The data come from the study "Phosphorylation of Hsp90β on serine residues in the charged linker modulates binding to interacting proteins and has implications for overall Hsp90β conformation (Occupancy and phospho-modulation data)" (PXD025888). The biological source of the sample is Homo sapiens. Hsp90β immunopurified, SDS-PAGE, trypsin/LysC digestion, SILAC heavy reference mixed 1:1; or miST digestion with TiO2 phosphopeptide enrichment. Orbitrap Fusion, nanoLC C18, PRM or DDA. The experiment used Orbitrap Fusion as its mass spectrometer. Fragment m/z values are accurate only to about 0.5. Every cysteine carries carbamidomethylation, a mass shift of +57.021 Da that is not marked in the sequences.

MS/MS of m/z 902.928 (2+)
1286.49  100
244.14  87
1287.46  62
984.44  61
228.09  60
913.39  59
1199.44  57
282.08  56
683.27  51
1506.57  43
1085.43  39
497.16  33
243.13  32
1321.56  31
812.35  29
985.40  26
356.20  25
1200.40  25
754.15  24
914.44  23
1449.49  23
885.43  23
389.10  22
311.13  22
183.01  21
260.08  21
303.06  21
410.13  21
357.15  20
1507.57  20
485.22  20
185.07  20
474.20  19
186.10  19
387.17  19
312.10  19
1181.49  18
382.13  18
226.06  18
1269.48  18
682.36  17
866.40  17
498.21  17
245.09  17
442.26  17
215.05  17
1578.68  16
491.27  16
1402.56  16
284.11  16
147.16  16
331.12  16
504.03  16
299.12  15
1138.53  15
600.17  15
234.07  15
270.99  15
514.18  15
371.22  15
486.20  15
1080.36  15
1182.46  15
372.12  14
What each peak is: 185.07 (y1); 228.09 (b2); 270.99 (a3); 282.08 (y2); 299.12 (b3); 356.20 (b4); 410.13 (y3); 491.27 (a5); 497.16 (y4); 600.17 (y10++); 683.27 (y5); 812.35 (y6); 913.39 (y7); 914.44 (y7 isotope); 984.44 (y8); 985.40 (y8 isotope); 1085.43 (y9); 1181.49 (y10-H2O); 1199.44 (y10); 1200.40 (y10 isotope); 1269.48 (y11-NH3); 1286.49 (y11); 1287.46 (y11 isotope); 1449.49 (y12); 1506.57 (y13); 1507.57 (y13 isotope)
Best match: LNAGYSNTATEWSQPR(+10) (secure, 99%)
Mods: a heavy SILAC label on R16
Theoretical neutral mass: 1803.8415 Da
Bond coverage: 14 of 15
From protein: WD repeat and HMG-box DNA-binding protein 1 (WDHD1, O75717)
Species: Homo sapiens
Residues the ladder does not order: L1-N2